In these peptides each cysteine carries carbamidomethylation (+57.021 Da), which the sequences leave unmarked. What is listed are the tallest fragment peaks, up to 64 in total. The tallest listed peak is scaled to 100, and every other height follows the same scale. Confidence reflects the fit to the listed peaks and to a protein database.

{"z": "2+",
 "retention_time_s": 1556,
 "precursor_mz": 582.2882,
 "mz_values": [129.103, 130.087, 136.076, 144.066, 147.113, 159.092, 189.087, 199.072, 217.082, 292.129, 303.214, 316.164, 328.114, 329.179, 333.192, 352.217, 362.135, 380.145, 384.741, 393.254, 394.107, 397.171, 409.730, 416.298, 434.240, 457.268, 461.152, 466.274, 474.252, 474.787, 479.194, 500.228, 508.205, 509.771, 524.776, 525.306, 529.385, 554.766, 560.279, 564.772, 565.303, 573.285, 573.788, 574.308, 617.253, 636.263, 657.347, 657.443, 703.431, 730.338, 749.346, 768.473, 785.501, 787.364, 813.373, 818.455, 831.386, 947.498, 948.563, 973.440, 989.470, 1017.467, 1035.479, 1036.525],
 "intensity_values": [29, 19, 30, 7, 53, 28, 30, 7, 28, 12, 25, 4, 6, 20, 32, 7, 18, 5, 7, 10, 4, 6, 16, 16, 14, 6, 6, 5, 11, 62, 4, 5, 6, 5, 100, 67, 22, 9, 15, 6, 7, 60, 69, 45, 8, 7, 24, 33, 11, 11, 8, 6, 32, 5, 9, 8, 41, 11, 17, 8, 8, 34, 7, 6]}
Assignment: DTEDRITWK
Confidence: 99%
Monoisotopic mass: 1162.5619 Da
Precursor mass error: -0.0 ppm
Matched intensity: 54%
Bonds covered: 8 of 8
Neutral mass: 1162.562 Da
Order not fixed by the main ion series: none
Marked peaks:
y1-H2O: 129.10
y1-NH3: 130.09
y1: 147.11
imm W: 159.09
a2: 189.09
b2-H2O: 199.07
b2: 217.08
y2-NH3: 316.16
b3-H2O: 328.11
y2: 333.19
y5^2+: 352.22
y6^2+: 409.73
y3: 434.24
b4: 461.15
y7^2+: 474.25
b8-H2O^2+: 500.23
y8^2+: 524.78
prec-H2O^2+: 573.29
prec-H2O^2+ iso1: 573.79
b5: 617.25
y5: 703.43
b6: 730.34
b7-H2O: 813.37
y6: 818.46
b7: 831.39
y7: 947.50
a8: 989.47
b8: 1017.47
Likely co-fragmented peptide: DTYQQLIRK (2+), giving y2 303.21, b3 380.15, y3 416.30, b4 508.21, y4 529.39, b5 636.26, y5 657.44, b6 749.35, y6 785.50, y7 948.56

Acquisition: Fragmentation = HCD. Source: synthetic peptides.